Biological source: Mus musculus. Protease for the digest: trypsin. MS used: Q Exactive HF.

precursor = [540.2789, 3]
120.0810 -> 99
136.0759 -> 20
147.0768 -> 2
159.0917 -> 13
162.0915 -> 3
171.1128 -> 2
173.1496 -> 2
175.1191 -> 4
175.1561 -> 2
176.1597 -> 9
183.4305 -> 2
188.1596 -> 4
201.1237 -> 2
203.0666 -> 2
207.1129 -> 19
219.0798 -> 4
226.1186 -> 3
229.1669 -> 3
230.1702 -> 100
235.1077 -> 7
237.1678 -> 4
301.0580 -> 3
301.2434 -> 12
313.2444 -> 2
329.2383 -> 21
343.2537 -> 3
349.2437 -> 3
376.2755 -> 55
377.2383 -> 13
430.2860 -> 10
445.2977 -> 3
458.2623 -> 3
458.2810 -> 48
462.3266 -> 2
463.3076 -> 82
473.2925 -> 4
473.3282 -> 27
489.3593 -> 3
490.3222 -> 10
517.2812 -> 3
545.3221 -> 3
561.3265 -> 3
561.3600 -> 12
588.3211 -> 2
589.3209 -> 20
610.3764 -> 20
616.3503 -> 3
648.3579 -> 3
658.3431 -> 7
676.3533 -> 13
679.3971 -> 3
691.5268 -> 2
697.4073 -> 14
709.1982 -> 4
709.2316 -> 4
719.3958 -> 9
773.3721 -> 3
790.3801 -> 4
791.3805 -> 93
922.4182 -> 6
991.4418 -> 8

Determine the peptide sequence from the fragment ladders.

The neutral mass calculated from the precursor m/z 540.2789 and charge 3+ is 1617.815 Da.

y series, reading in from the C-terminus, initial value water plus a proton (19.018):
y1 376.2755: +357.2577 = K(+229.16)
y2 463.3076: +87.0321 = S
y3 610.3764: +147.0688 = F
y4 697.4073: +87.0309 = S
Step from the final y ion to the whole peptide (MH+): 921.41 = a gap that this step does not resolve

Starting from a proton (1.007), the b series reads from the N-terminus:
b1 329.2383: +328.2310 = V with the terminal +229.16
b2 458.2810: +129.0427 = E
b3 589.3209: +131.0399 = M
b4 676.3533: +87.0324 = S
b5 791.3805: +115.0272 = D
b6 922.4182: +131.0377 = M

Assigned peptide [+229.1629]-VEMSDMSFSK[+229.1629], theoretical mass 1617.815 Da.

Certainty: 0.99
Ions assigned: y1 +K[+229.1629] = 376.2755 | y2 +S = 463.3076 | y3 +F = 610.3764 | y4 +S = 697.4073 | b1 +[+229.1629]-V = 329.2383 | b2 +E = 458.2810 | b3 +M = 589.3209 | b4 +S = 676.3533 | b5 +D = 791.3805 | b6 +M = 922.4182 | y2-H2O = 445.2977 | y4-H2O = 679.3971 | b4-H2O = 658.3431 | b5-H2O = 773.3721 | b7-H2O = 991.4418 | a1 = 301.2434 | a2 = 430.2860 | a3 = 561.3265 | a4 = 648.3579 | int SD = 203.0666 | int SF-CO = 207.1129 | int MS = 219.0798 | int SF = 235.1077 | Imm-F = 120.0810 | cleaved tag = 230.1702